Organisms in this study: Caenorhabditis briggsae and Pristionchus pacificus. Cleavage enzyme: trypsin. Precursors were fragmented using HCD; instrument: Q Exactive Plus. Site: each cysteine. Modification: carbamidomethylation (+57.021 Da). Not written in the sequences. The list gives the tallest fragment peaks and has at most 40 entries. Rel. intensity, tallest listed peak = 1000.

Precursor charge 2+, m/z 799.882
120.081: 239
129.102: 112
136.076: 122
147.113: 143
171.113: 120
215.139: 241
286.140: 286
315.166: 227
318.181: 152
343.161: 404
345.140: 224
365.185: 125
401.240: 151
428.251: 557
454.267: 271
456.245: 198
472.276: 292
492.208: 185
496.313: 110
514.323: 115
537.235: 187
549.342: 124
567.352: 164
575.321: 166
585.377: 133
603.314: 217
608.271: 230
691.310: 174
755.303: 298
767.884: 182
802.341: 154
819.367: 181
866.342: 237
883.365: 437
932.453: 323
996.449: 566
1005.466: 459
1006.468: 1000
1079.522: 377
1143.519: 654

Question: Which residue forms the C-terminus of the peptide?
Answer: K (lysine).

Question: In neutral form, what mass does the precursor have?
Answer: From (m/z − 1.00728) × 2 we get 1597.749 Da.

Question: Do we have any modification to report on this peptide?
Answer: Yes, as follows: oxidation on M9 and oxidation on M13.

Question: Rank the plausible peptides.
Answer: LGDGLFLQM[+15.9949]AGDM[+15.9949]AK - 99%

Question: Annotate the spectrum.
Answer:
120.08 → immonium F
129.10 → y1-H2O
147.11 → y1
171.11 → b2
286.14 → b3
315.17 → a4
318.18 → int. GLF
343.16 → b4
365.19 → y3
428.25 → a5
456.25 → b5
537.24 → y5
575.32 → a6
603.31 → b6
608.27 → y6
691.31 → y7-CH4SO
755.30 → y7
767.88 → p-CH4SO²⁺
819.37 → y8-CH4SO
866.34 → y8-NH3
883.37 → y8
932.45 → y9-CH4SO
996.45 → y9
1079.52 → y10-CH4SO
1143.52 → y10

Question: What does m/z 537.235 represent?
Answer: m/z 537.235 is due to y5, that is, the last 5 residues (GDMAK), charge 1+.

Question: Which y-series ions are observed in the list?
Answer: y1, y3, y5, y6, y7, y8, y9 and y10.

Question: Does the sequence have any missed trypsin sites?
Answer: It has none.

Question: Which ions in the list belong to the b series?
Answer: b2, b3, b4, b5 and b6.